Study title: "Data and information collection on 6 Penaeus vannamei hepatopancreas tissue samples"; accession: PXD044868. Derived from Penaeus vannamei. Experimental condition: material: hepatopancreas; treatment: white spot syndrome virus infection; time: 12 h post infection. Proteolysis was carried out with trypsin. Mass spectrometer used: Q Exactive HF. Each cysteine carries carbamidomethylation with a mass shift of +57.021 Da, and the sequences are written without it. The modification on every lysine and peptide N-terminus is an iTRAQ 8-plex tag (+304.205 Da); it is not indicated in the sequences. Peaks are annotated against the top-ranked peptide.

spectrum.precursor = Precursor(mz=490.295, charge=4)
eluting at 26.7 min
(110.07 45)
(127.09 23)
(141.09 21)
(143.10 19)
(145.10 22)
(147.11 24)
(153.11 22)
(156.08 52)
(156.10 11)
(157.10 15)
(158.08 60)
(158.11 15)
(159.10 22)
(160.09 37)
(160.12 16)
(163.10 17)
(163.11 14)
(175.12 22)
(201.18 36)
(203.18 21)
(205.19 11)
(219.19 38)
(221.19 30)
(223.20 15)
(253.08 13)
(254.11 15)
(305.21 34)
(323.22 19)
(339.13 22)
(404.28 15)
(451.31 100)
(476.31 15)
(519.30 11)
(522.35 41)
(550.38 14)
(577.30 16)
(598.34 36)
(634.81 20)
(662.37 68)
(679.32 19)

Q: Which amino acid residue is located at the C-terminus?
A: K = lysine.

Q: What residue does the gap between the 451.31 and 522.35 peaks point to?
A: The residue mass of alanine (A) is 71.04, which matches the gap of 71.04.

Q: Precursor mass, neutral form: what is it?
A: By the relation M = (m/z − 1.00728) × 4, M is 1957.151 Da.

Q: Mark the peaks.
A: 451.31 (y1+ +K), 522.35 (y2+ +A), 404.28 (b1+ +V), 519.30 (b2+ +D), 476.31 (b3++ +K), 598.34 (b5++ +ED), 662.37 (b7++ +AG)

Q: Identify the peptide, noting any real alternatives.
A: VDKEDAGLAK, probability 99%

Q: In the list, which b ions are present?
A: b1, b2, b3, b5 and b7.

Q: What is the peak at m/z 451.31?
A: m/z 451.31: y1+, the last residue (K), charge 1+.

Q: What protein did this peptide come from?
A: Uncharacterized protein (C7M84_005057, A0A423TIS6), residues 252 to 261.